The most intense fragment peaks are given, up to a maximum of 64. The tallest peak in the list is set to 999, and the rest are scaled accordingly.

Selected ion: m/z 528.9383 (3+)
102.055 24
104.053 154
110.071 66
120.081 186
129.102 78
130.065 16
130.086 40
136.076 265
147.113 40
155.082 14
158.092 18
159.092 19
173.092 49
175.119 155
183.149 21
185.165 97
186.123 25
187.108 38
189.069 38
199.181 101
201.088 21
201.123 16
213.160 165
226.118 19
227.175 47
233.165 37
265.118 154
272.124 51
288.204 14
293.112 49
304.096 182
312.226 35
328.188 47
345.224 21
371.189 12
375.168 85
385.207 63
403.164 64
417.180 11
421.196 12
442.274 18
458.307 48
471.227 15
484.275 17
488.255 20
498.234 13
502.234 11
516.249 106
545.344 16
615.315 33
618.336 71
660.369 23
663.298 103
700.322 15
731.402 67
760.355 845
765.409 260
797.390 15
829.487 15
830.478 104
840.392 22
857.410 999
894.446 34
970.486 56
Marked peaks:
ion	m/z
y1 +R	175.119
y5	663.298
y6 +P	760.355
y7 +P	857.410
y8 +L	970.486
b2 +MG	189.069
b3 +D	304.096
b4 +V	403.164
b5 +I	516.249
b6 +V	615.315
y1-17	158.092
b5-18	498.234
a4	375.168
a5	488.255
int(PG)	155.082
int(VI-28)	185.165
int(VI)	213.160
int(GDV)	272.124
int(VIV)	312.226
int(DVI)	328.188
int(GDVI)	385.207
imm M	104.053
imm H	110.071
imm Y	136.076
Peptide candidates:
- MGDVIVLPPGMYHR 0.99
Chemical formula: C71H113N19O18S2 | Monoisotopic mass: 1583.7952 Da | Error: -1.4 ppm | Backbone bonds with an ion: 9 of 13 | Source protein: acireductone dioxygenase (Fe(2+)-requiring) (Tb11.55.0024, Q386Z8) | Protein's organism: Trypanosoma brucei | Neutral mass: 1583.793 Da | Residues the ladder does not order: M1-G2, G10-H13

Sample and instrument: The sample under study is from Trypanosoma brucei. The sample: material: cells; time: bloodstream form. Protein digestion was performed with trypsin. The peptides were measured on Q Exactive. Multiply charged fragments may be listed at their singly charged m/z, since the data were charge-deconvoluted.